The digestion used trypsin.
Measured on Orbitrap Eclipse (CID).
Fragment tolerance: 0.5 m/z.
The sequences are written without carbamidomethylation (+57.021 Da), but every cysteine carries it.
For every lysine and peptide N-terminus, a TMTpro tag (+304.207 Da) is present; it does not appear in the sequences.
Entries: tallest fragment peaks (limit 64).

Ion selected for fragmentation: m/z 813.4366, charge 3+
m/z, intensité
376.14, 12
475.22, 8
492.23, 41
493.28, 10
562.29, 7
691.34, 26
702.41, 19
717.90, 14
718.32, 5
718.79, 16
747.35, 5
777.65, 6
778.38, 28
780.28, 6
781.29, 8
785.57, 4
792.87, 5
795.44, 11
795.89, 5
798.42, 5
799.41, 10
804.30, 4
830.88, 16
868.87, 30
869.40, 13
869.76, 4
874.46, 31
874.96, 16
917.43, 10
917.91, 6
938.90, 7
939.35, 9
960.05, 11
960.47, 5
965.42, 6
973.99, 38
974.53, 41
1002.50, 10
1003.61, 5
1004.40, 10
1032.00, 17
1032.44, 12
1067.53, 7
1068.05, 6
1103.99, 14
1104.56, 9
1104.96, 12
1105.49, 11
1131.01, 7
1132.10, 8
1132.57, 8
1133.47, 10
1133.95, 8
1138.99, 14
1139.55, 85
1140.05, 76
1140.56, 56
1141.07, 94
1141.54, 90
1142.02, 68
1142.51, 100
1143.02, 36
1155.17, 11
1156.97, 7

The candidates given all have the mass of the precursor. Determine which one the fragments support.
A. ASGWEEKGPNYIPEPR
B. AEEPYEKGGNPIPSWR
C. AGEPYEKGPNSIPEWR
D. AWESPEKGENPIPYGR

Answer: D, AWESPEKGENPIPYGR. Matched b and y fragment ions: 5 for A, 6 for B, 7 for C and 20 for D.

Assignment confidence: almost certain, 99%
Interpreted peaks: 492.23 y4; 702.41 y6 +PI; 1002.50 y9 +GEN; 717.90 y10++ +K; 830.88 y12++ +PE; 874.46 y13++ +S; 939.35 y14++ +E; 1032.00 y15++ +W; 376.14 b1 +A; 562.29 b2 +W; 691.34 b3 +E; 778.38 b4 +S; 1004.40 b6 +PE; 718.79 b7++ +K; 747.35 b8++ +G; 868.87 b10++ +EN; 917.43 b11++ +P; 973.99 b12++ +I; 1103.99 b14++ +PY; 1132.57 b15++ +G; 475.22 y4-NH3; 798.42 y7-H2O; 799.41 y7-NH3; 493.28 y4 isotope; 1003.61 y9 isotope